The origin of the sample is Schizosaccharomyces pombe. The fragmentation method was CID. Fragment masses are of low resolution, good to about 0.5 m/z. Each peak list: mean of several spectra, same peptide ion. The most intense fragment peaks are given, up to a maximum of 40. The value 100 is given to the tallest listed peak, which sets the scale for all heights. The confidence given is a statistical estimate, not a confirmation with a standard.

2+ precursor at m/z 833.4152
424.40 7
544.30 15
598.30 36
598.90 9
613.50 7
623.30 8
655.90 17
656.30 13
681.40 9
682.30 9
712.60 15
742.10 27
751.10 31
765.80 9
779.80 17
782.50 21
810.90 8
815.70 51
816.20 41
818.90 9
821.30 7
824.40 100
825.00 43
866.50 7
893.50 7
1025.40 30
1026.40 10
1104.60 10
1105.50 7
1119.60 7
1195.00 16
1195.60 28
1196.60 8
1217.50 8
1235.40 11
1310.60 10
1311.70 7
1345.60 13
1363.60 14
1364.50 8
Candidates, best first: {"ELLDGINETHIQHF": 0.99}
PTMs: none
Chemical formula: C74H112N20O24
Matched intensity: 61%
Backbone bonds with an ion: 10 of 13
Assignments:
424.40 7 n/a
544.30 15 y(4)
598.30 36 y(10)++
598.90 9 n/a
613.50 7 a(6)
623.30 8 b(6)-H2O
655.90 17 y(11)++
656.30 13 n/a
681.40 9 y(5)
682.30 9 n/a
712.60 15 y(12)++
742.10 27 n/a
751.10 31 b(13)++
765.80 9 n/a
779.80 17 n/a
782.50 21 y(6)
810.90 8 n/a
815.70 51 n/a
816.20 41 n/a
818.90 9 n/a
821.30 7 n/a
824.40 100 parent-H2O++
825.00 43 n/a
866.50 7 b(8)-H2O
893.50 7 y(7)-H2O
1025.40 30 y(8)
1026.40 10 y(8) iso1
1104.60 10 b(10)-H2O
1105.50 7 n/a
1119.60 7 n/a
1195.00 16 n/a
1195.60 28 y(10)
1196.60 8 y(10) iso1
1217.50 8 b(11)-H2O
1235.40 11 b(11)
1310.60 10 y(11)
1311.70 7 y(11) iso1
1345.60 13 b(12)-H2O
1363.60 14 b(12)
1364.50 8 b(12) iso1